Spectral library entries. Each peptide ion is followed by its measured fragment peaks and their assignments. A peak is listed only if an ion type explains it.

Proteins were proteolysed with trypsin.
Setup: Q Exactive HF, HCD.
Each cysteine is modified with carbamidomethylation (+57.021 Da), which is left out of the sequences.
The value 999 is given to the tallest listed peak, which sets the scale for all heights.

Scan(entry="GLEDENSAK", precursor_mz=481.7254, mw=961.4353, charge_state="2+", peak_mz=[129.102, 130.086, 143.118, 147.112, 171.112, 184.072, 202.082, 217.081, 218.150, 226.081, 227.066, 244.092, 245.076, 273.118, 305.183, 419.220, 530.257, 548.266, 663.294, 774.320, 792.334], intensity=[284, 89, 999, 154, 219, 19, 18, 128, 73, 22, 34, 28, 85, 18, 152, 81, 60, 88, 193, 93, 276], ann=["y1-18", "y1-17", "a2", "y1", "b2", "int NS-18", "int NS", "int ED-28", "y2", "int EN-18", "int ED-18", "int EN", "int ED", "int NSA", "y3", "y4", "y5-18", "y5", "y6", "y7-18", "y7"])
Probability: 99%